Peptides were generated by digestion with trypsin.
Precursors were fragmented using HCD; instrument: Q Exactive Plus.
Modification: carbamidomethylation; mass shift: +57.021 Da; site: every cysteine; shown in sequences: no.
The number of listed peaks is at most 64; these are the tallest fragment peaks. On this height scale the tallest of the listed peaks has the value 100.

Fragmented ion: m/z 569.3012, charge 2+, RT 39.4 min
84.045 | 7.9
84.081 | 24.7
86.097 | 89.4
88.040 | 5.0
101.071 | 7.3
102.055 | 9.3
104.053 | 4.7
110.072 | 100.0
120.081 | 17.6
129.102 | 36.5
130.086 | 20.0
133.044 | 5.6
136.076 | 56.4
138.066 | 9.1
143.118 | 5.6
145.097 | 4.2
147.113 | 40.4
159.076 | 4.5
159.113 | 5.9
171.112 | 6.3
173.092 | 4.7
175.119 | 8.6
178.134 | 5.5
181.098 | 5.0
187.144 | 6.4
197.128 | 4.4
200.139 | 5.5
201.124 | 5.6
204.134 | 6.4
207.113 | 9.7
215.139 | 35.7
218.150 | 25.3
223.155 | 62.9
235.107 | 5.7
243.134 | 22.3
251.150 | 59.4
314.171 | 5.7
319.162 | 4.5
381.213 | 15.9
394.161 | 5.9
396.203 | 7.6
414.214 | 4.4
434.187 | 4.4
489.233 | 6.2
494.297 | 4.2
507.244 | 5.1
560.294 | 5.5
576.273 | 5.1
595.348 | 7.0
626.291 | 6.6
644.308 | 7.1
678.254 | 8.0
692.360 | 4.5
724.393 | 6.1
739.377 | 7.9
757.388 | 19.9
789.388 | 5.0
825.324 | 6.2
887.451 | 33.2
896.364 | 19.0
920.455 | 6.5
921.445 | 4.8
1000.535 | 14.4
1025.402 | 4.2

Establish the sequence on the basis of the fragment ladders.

The neutral mass of the precursor (m/z 569.3012, 2+) is 1136.588 Da.

y series, C-terminal residue first, counted from water plus a proton (19.018):
y1 147.113: +128.095 = K
y2 218.150: +71.037 = A
y3 381.213: +163.063 = Y
y4 494.297: +113.084 = L/I
y5 595.348: +101.051 = T
y6 724.393: +129.045 = E
y7 887.451: +163.058 = Y
y8 1000.535: +113.084 = L/I
Spacing between the final y ion and MH+: 137.06 = H

In the b series, reading runs from the N-terminus and begins at a proton (1.007):
b2 251.150: +250.143 = possibly H + L/I (order not shown)
b3 414.214: +163.064 = Y
b5 644.308: +230.094 = possibly E + T, or M + V (order not shown)
b6 757.388: +113.080 = L/I
b7 920.455: +163.067 = Y
From the final b ion to the whole peptide (MH+ minus water): 199.13 = possibly A + K (order not shown)

The sequence assigned to this spectrum is HLYETLYAK, and its computed mass is 1136.587 Da. Note that the steps do not separate L from I.

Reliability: 99%
Annotation: 147.113: y1, 218.150: y2, 381.213: y3, 494.297: y4, 595.348: y5, 724.393: y6, 887.451: y7, 1000.535: y8, 251.150: b2, 414.214: b3, 644.308: b5, 757.388: b6, 920.455: b7, 129.102: y1-H2O, 130.086: y1-NH3, 200.139: y2-H2O, 201.124: y2-NH3, 396.203: b3-H2O, 626.291: b5-H2O, 739.377: b6-H2O, 223.155: a2, 560.294: precursor-H2O(2+), 187.144: TL-CO internal, 197.128: TL-H2O internal, 207.113: YA-CO internal, 215.139: TL internal, 235.107: YA internal, 394.161: YET internal, 507.244: LYET internal, 84.045: imm. E-H2O, 84.081: imm. K-NH3, 86.097: imm. L/I, 102.055: imm. E, 110.072: imm. H, 136.076: imm. Y